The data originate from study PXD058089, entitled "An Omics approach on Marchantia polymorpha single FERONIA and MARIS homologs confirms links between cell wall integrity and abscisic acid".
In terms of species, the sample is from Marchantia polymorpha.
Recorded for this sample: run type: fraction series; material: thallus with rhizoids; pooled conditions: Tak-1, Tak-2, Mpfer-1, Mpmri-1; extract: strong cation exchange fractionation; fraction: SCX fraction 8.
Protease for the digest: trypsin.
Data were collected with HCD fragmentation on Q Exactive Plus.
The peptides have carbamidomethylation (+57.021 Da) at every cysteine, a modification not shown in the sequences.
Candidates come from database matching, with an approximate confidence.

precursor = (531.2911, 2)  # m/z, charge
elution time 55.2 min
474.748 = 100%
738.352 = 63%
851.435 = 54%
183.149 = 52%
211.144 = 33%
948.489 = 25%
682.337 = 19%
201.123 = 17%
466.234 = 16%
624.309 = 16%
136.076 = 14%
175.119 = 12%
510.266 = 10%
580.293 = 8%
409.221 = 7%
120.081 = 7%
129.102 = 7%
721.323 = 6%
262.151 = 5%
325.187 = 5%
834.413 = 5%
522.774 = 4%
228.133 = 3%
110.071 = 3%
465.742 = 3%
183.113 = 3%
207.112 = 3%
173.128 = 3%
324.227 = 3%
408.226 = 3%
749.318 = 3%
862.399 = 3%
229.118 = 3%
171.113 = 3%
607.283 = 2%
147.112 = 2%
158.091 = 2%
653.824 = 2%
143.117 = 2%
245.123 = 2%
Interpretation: LPLNNTFSR
Est. probability: 0.99
Elemental formula: C47H76N14O14 | Monoisotopic mass: 1060.5665 Da | Error: +1.0 ppm | Matched intensity: 82% | Cleavages seen: 8 of 8 | Taxon: Marchantia polymorpha | Order taken from the database: none
Ions assigned: 120.081 imm(F) | 158.091 y(1)-NH3 | 175.119 y(1) | 183.149 a(2) | 211.144 b(2) | 228.133 internal-LN | 245.123 y(2)-NH3 | 262.151 y(2) | 324.227 b(3) | 325.187 internal-PLN | 409.221 y(3) | 465.742 y(8)-H2O²⁺ | 466.234 y(8)-NH3²⁺ | 474.748 y(8)²⁺ | 510.266 y(4) | 522.774 parent-NH3²⁺ | 607.283 y(5)-NH3 | 624.309 y(5) | 721.323 y(6)-NH3 | 738.352 y(6) | 834.413 y(7)-NH3 | 851.435 y(7) | 948.489 y(8)